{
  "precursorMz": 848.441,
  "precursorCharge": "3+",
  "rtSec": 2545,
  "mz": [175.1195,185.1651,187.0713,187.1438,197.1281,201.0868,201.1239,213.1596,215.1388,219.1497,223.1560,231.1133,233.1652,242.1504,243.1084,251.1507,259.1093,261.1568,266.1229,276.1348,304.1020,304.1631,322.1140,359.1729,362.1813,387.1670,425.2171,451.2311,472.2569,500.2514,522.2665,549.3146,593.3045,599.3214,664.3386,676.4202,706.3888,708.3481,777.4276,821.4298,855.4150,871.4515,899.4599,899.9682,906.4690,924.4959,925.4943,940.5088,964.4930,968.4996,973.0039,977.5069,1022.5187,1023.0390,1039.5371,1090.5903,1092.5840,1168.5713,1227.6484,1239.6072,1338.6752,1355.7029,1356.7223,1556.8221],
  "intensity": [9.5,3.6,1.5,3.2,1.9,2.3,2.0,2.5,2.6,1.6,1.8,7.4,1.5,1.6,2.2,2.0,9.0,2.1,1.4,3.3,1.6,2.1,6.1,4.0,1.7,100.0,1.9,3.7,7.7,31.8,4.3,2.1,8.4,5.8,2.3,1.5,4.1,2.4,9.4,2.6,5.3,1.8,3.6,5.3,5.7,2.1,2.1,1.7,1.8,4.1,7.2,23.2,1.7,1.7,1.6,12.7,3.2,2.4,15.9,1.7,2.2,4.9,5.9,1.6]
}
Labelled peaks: 175.1195 -> y(1) +R | 304.1631 -> y(2) +E | 451.2311 -> y(3) +F | 522.2665 -> y(4) +A | 593.3045 -> y(5) +A | 706.3888 -> y(6) +I | 777.4276 -> y(7) +A | 906.4690 -> y(8) +E | 977.5069 -> y(9) +A | 1090.5903 -> y(10) +I | 1227.6484 -> y(11) +H | 1355.7029 -> y(12) +Q | 899.4599 -> y(18)(2+) | 973.0039 -> y(19)(2+) +F | 259.1093 -> b(2) +[Gln->pyro-Glu]-QF | 387.1670 -> b(3) +Q | 500.2514 -> b(4) +L | 599.3214 -> b(5) +V | 1338.6752 -> y(12)-NH3 | 964.4930 -> y(19)-NH3(2+) | 231.1133 -> a(2) | 359.1729 -> a(3) | 472.2569 -> a(4) | 185.1651 -> internal-LV-CO | 201.0868 -> internal-AE | 201.1239 -> internal-SL | 213.1596 -> internal-LV | 223.1560 -> internal-HI-CO | 242.1504 -> internal-QL | 243.1084 -> internal-GGGA | 251.1507 -> internal-HI | 266.1229 -> internal-QH | 276.1348 -> internal-FQ | 899.9682 -> y(18)(2+) M+1
ID: [Gln->pyro-Glu]-QFQLVFGGGASLQHIAEAIAAFER
Match confidence: 0.99
PTMs: cyclisation to pyroglutamate on the N-terminus
Formula: C117H175N31O33
Share of listed intensity explained: 81%
Bonds covered: 17 of 23
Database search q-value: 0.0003
Protein match: Methylamine utilization protein MauG (ccA1, A0A0K2G8U7)
Position in protein: 149-172
Protein's organism: Nitrospira moscoviensis
Precursor neutral mass: 2542.301 Da
Order not shown by the fragments: Q1-F2, G7-L12

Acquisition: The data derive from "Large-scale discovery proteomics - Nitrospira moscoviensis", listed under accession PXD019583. Origin (species): Nitrospira moscoviensis. Sample details: strain: M-1; genome: NZ_CP011801.1; material: cells; medium: NOB mineral salts medium with nitrite; setting: membrane bioreactor, steady state; extract: membrane protein fraction (DDM solubilised). Enzyme: trypsin. The spectra were recorded on Q Exactive.